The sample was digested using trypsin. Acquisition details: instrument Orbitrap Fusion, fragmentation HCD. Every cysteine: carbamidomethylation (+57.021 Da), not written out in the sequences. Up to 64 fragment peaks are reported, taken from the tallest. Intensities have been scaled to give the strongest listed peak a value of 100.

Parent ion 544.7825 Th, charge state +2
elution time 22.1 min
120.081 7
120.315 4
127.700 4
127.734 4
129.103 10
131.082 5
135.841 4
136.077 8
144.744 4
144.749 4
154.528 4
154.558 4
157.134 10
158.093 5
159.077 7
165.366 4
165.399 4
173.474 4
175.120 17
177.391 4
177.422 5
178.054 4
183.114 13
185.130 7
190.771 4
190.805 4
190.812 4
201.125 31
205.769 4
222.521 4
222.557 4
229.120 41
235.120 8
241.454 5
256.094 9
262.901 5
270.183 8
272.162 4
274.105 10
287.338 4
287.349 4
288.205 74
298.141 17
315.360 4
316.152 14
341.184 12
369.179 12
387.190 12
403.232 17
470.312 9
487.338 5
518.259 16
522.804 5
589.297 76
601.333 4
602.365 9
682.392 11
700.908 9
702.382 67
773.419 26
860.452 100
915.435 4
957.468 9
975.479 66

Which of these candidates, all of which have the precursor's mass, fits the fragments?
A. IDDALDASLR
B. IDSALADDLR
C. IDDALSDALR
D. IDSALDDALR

B, which is IDSALADDLR. Count of matched b and y ions: 5 for A, 12 for B, 5 for C and 10 for D.

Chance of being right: 0.99
Annotation:
y1 175.120
y2 288.205
y3 403.232
y4 518.259
y5 589.297
y6 702.382
y7 773.419
y8 860.452
y9 975.479
b2 229.120
b3 316.152
b4 387.190
y1-NH3 158.093
y9-H2O 957.468
b3-H2O 298.141
b4-H2O 369.179
a2 201.125
internal SA-CO 131.082
internal AL-CO 157.134
internal SA 159.077
internal AL 185.130
internal DSA-H2O 256.094
internal SAL 272.162
internal DSA 274.105